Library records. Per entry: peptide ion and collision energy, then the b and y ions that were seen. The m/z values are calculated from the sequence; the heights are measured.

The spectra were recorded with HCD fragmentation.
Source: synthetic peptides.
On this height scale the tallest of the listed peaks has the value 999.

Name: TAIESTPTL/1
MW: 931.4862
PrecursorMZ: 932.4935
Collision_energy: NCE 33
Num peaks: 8
173.092 300 b2
233.150 210 y2
286.176 390 b3
330.202 999 y3
415.219 270 b4
431.250 160 y4
502.251 40 b5
603.298 20 b6

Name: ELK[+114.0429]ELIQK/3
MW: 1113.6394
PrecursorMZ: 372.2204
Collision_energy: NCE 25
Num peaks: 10
147.113 410 y1
194.631 60 y3^2
243.134 160 b2
251.173 80 y4^2
275.171 500 y2
388.255 999 y3
436.764 160 y6^2
485.272 90 b3
501.340 480 y4
630.382 340 y5

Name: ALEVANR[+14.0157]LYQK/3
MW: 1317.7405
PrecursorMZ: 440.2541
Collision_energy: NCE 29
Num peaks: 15
147.113 130 y1
185.128 260 b2
275.171 60 y2
314.171 30 b3
418.243 40 y6^2
438.235 50 y3
453.761 240 y7^2
503.296 440 y8^2
551.319 30 y4
567.817 999 y9^2
624.359 130 y10^2
721.436 10 y5
835.478 50 y6
906.516 200 y7
1005.584 30 y8

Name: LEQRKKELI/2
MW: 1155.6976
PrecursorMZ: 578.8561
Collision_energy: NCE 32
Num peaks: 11
243.134 250 b2
245.186 190 y2
392.245 270 b6^2
456.767 589 b7^2
457.793 340 y7^2
513.309 999 b8^2
522.314 709 y8^2
655.389 180 b5
783.484 450 b6
912.526 300 b7
914.578 130 y7

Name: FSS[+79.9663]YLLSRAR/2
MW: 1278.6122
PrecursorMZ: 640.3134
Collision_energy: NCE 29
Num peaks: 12
175.119 200 y1
235.108 70 b2
246.156 120 y2
301.690 40 y5^2
358.232 140 y6^2
439.764 999 y7^2
489.289 180 y4
523.263 140 y8^2
566.779 50 y9^2
602.373 180 y5
715.457 80 y6
878.521 80 y7

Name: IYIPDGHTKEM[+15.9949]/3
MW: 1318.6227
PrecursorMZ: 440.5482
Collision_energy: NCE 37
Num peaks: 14
166.053 638 y1
277.155 500 b2
295.096 111 y2
331.152 139 y5^2
359.663 444 y6^2
417.177 500 y7^2
423.191 333 y3
465.703 999 y8^2
522.245 55 y9^2
524.238 527 y4
661.297 194 y5
718.319 444 y6
833.346 583 y7
930.399 278 y8

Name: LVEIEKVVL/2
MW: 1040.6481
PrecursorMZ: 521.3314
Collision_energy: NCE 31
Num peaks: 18
132.102 470 y1
213.160 999 b2
231.170 210 y2
342.202 280 b3
356.716 30 b6^2
406.250 30 b7^2
455.286 50 b4
455.784 20 b8^2
458.334 160 y4
464.789 40 y8^2
584.329 90 b5
587.376 210 y5
700.460 260 y6
712.424 100 b6
811.492 639 b7
829.503 739 y7
910.561 160 b8
928.571 80 y8

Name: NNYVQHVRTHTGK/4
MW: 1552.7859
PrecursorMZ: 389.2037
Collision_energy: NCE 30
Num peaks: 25
147.113 178 y1
153.095 27 y3^2
204.134 287 y2
229.093 123 b2
266.824 14 y7^3
305.182 356 y3
312.510 219 y8^3
337.842 27 b8^3
350.198 233 y6^2
355.197 178 y9^3
388.220 588 y10^3
392.156 27 b3
399.733 410 y7^2
442.241 27 y4
442.574 82 y11^3
468.262 999 y8^2
469.901 14 b12^3
506.260 55 b8^2
532.291 630 y9^2
543.289 55 y5
581.826 479 y10^2
663.357 55 y11^2
699.390 110 y6
798.458 164 y7
935.517 82 y8

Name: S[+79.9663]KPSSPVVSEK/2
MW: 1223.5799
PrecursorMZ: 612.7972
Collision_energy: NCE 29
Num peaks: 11
147.113 80 y1
276.155 20 y2
363.187 70 y3
462.256 30 y4
465.251 300 y9^2
529.298 40 y10^2
658.377 70 y6
745.409 60 y7
832.441 190 y8
862.407 40 b8
929.494 999 y9

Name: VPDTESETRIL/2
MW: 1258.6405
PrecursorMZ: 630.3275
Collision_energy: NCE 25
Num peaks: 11
197.128 38 b2
502.335 38 y4
508.238 38 b9^2
542.246 38 b5
564.780 115 b10^2
580.793 999 y10^2
718.409 115 y6
847.452 77 y7
948.500 77 y8
1063.527 154 y9
1160.579 77 y10

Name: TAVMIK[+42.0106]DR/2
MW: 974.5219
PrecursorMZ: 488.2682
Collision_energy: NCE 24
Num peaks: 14
173.092 649 b2
175.119 40 y1
272.160 390 b3
287.171 40 y4^2
290.146 60 y2
352.692 90 y5^2
402.226 320 y6^2
403.201 80 b4
460.251 320 y3
516.285 30 b5
573.336 639 y4
704.376 999 y5
803.444 699 y6
874.482 40 y7

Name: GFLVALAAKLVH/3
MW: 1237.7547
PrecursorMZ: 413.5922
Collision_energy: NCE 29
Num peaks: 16
156.077 569 y1
205.097 549 b2
255.145 150 y2
318.181 130 b3
319.703 200 y6^2
368.229 130 y3
376.245 519 y7^2
411.763 999 y8^2
461.298 759 y9^2
496.324 140 y4
517.840 420 y10^2
567.361 330 y5
638.398 639 y6
751.482 280 y7
822.520 460 y8
921.588 30 y9